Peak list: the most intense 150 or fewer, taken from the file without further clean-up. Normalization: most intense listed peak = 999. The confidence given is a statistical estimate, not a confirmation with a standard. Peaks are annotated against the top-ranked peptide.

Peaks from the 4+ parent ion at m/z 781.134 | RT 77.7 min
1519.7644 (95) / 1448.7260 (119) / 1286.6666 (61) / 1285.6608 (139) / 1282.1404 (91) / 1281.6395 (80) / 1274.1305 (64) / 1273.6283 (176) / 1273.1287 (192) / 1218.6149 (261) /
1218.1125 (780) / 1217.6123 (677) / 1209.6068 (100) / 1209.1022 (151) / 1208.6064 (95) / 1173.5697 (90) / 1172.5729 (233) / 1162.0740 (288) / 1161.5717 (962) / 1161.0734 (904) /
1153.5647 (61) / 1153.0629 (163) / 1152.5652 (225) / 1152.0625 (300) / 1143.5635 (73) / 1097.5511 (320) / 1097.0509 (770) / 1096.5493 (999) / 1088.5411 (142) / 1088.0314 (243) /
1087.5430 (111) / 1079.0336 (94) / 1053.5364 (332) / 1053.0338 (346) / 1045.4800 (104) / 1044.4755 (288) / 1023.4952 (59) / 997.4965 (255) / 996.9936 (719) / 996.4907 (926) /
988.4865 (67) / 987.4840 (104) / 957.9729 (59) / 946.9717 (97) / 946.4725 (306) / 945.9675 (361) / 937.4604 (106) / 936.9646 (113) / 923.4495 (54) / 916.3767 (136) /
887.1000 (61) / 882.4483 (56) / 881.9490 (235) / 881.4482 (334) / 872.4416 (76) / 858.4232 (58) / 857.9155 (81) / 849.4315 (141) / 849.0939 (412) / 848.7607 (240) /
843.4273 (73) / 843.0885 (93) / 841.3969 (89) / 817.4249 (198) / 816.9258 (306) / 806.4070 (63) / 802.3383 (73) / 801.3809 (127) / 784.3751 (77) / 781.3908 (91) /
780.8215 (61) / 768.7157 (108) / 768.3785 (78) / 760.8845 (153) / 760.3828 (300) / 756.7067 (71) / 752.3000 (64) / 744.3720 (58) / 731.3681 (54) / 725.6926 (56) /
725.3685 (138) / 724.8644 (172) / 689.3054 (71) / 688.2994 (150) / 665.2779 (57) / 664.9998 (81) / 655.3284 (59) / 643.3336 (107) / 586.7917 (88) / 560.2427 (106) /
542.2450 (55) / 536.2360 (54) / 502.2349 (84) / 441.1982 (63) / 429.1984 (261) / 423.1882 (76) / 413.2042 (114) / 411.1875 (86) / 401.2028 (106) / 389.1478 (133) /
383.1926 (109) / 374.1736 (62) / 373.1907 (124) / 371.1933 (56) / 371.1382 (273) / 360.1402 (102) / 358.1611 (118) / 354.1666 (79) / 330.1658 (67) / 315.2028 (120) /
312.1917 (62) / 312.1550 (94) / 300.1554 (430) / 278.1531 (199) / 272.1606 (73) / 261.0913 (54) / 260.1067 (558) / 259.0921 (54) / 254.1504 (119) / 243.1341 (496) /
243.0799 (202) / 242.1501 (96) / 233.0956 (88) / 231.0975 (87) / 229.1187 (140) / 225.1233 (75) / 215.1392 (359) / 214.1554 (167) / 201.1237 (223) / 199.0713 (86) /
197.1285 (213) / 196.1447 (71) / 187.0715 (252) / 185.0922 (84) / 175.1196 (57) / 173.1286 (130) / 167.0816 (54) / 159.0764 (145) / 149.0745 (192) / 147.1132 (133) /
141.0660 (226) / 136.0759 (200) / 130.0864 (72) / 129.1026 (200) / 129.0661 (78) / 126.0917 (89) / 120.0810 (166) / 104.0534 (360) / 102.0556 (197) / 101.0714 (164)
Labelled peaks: 147.1132 is y1+, 278.1531 is y2+, 536.2360 is y4+, 665.2779 is y5+, 802.3383 is y6+, 916.3767 is y7+, 1044.4755 is y8+, 1172.5729 is y9+, 586.7917 is y9++, 1285.6608 is y10+, 643.3336 is y10++, 1448.7260 is y11+, 724.8644 is y11++, 1519.7644 is y12+, 760.3828 is y12++, 816.9258 is y13++, 881.4482 is y14++, 945.9675 is y15++, 996.4907 is y16++, 1053.0338 is y17++, 1096.5493 is y18++, 731.3681 is y18+++, 1161.0734 is y19++, 1217.6123 is y20++, 1281.6395 is y21++, 187.0715 is b2+, 300.1554 is b3+, 429.1984 is b4+, 560.2427 is b5+, 688.2994 is b6+, 801.3809 is b7+, 129.1026 is y1-H2O+, 130.0864 is y1-NH3+, 260.1067 is y4-NH3++, 872.4416 is y14-H2O++, 936.9646 is y15-H2O++, 987.4840 is y16-H2O++, 1087.5430 is y18-H2O++, 1088.0314 is y18-NH3++, 1208.6064 is y20-H2O++, 1273.1287 is y21-NH3++, 411.1875 is b4-H2O+, 159.0764 is a2+, 272.1606 is a3+, 401.2028 is a4+, 173.1286 is int SL-CO, 197.1285 is int LT-H2O, 201.1237 is int SL, 214.1554 is int QI-CO, 215.1392 is int LT, 225.1233 is int LE-H2O, 229.1187 is int DL, 231.0975 is int TE, 233.0956 is int EM-CO, 242.1501 is int QI, 243.0799 is int EM-H2O, 243.1341 is int LE, 259.0921 is int EE, 261.0913 is int EM, 312.1550 is int IES-H2O, 330.1658 is int IES, 358.1611 is int DLE, 360.1402 is int TEE, 371.1382 is int EMQ-H2O, 371.1933 is int QIE, 373.1907 is int MQI, 374.1736 is int LEM, 389.1478 is int EMQ, 502.2349 is int LEMQ, 101.0714 is Q immonium, 102.0556 is E immonium, 104.0534 is M immonium, 136.0759 is Y immonium, 689.3054 is b6+ isotope, 725.3685 is y11++ isotope, 760.8845 is y12++ isotope, 817.4249 is y13++ isotope, 881.9490 is y14++ isotope, 882.4483 is y14++ 2nd isotope, 937.4604 is y15-H2O++ isotope, 946.4725 is y15++ isotope, 946.9717 is y15++ 2nd isotope, 996.9936 is y16++ isotope, 997.4965 is y16++ 2nd isotope, 1045.4800 is y8+ isotope, 1053.5364 is y17++ isotope, 1088.5411 is y18-NH3++ isotope, 1097.0509 is y18++ isotope, 1097.5511 is y18++ 2nd isotope, 1161.5717 is y19++ isotope, 1162.0740 is y19++ 2nd isotope, 1173.5697 is y9+ isotope, 1209.1022 is y20-H2O++ isotope, 1209.6068 is y20-H2O++ 2nd isotope, 1218.1125 is y20++ isotope, 1218.6149 is y20++ 2nd isotope, 1273.6283 is y21-NH3++ isotope, 1274.1305 is y21-NH3++ 2nd isotope, 1282.1404 is y21++ isotope, 1286.6666 is y10+ isotope
Assignment: ADLEMQIESLTEELAYLKKNHEEEMK
Confidence in the match: 99%
Next best: none found
Formula: C134H217N33O48S2 | Matched intensity: 81% | Bonds covered: 23 of 25 | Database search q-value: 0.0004 | Organism: Homo sapiens | Residues whose order the peaks leave open: A1-D2

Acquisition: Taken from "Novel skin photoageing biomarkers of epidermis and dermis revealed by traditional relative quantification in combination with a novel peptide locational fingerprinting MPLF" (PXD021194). Sample organism: Homo sapiens. The sample: material: skin epidermis. The digestion used trypsin. Setup: Q Exactive, HCD.